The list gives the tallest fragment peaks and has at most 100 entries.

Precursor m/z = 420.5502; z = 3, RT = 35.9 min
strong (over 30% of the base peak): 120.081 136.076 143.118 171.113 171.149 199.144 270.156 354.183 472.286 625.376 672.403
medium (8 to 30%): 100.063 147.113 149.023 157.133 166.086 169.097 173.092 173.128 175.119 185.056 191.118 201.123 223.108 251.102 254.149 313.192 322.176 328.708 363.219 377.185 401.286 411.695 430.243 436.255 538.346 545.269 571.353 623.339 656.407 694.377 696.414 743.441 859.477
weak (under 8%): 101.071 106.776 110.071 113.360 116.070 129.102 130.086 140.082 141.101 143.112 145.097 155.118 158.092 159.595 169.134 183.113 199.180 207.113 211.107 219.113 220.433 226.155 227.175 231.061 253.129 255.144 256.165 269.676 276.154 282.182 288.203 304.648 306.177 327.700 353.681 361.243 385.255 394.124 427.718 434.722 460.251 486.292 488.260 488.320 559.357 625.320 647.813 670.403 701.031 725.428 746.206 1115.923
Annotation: {"110.07": "imm. H", "136.08": "imm. Y", "143.12": "a2", "158.09": "y1-NH3", "171.11": "b2", "175.12": "y1", "269.68": "y4^2", "288.20": "y2", "313.19": "y5^2", "394.12": "internal DDY", "401.29": "y3", "430.24": "y7^2", "538.35": "y4", "545.27": "y9^2", "625.38": "y5", "696.41": "y6", "859.48": "y7"}
Proposed sequence: AVDDYASHLLR
Match confidence: 99%
Modifications: none; Monoisotopic mass: 1258.6306 Da; Precursor mass error: -1.4 ppm; Share of listed intensity explained: 28%; Cleavages seen: 8 of 10; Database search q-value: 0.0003; Taxon: Mycobacterium tuberculosis; Neutral mass: 1258.629 Da; Order taken from the database: A1-V2

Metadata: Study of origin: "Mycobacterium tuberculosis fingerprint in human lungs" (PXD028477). The study's record names Homo sapiens and Mycobacterium tuberculosis H37Rv. Conditions of this sample: material: exhaled breath condensate; extract: total protein, trypsin digest. Proteolysis was carried out with trypsin. For these measurements the instrument was Q Exactive HF-X.